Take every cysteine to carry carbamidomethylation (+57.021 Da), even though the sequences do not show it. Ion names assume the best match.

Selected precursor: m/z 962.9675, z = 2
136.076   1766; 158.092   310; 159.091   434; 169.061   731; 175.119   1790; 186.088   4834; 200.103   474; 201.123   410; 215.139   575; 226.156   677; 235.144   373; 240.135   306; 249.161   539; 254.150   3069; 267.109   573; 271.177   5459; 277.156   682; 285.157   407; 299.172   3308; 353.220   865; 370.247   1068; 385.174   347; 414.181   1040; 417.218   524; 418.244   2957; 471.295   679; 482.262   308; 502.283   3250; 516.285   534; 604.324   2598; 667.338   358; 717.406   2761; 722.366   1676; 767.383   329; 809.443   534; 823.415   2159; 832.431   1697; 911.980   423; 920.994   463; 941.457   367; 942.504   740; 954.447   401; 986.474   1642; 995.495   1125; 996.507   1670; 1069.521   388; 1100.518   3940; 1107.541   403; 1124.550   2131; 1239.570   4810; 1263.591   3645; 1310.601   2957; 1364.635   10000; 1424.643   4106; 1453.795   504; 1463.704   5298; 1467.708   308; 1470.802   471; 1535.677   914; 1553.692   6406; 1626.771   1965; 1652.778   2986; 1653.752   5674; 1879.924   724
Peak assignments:
- 175.119: y1
- 502.283: y4
- 722.366: y6
- 823.415: y7
- 986.474: y8
- 1100.518: y9
- 1263.591: y10
- 1364.635: y11
- 1463.704: y12
- 1626.771: y13
- 186.088: b2
- 299.172: b3
- 169.061: b2-17
- 158.092: a2
- 271.177: a3
- 201.123: internal VT
- 249.161: internal LY-28
- 277.156: internal LY
- 136.076: Imm-Y
Proposed sequence: GQLYVTYNYTGYPMVR (confidence 0.99)
PTMs: none
Bonds covered: 11 of 15
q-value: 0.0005
Protein's organism: Enterobacter cloacae
Measured neutral mass: 1923.920 Da

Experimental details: organism=Enterobacter cloacae. Conditions of this sample: strain: ATCC 23355; material: cell lysate; extract: streptavidin enrichment of click-labelled proteins. Digested with trypsin. Note that the instrument was Q Exactive Plus. Where isotope peaks gave a fragment's charge, it was converted to its singly charged m/z.